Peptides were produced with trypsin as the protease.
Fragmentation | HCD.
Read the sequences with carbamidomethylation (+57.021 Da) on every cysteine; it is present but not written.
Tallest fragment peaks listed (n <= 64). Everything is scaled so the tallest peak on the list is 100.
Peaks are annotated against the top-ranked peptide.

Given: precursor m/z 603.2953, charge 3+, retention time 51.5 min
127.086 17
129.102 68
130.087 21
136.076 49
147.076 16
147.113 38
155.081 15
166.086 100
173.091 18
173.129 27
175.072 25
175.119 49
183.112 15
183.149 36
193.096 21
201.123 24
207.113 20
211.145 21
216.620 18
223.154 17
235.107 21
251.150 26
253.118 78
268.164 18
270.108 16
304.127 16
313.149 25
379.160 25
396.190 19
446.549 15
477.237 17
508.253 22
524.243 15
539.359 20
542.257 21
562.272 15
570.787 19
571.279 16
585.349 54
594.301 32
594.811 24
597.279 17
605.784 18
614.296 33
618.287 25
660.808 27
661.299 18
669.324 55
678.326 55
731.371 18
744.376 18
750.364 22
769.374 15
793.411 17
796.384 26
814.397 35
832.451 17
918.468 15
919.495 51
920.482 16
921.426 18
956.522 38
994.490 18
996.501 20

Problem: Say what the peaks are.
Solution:
  166.086 y_1 +F
  253.118 y_2 +S
  155.081 b_1 +(+26)-Q
  313.149 b_3 +GT
  542.257 b_5 +TQ
  614.296 b_12 2+
  678.326 b_13 2+ +Q
  235.107 y_2-H2O
  396.190 b_4-H2O
  524.243 b_5-H2O
  562.272 b_11-NH3 2+
  605.784 b_12-NH3 2+
  669.324 b_13-H2O 2+
  769.374 b_15-H2O 2+
  127.086 a_1

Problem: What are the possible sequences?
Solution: (+26)-QGTTQPGHHGLSQISSF
Probability: 90%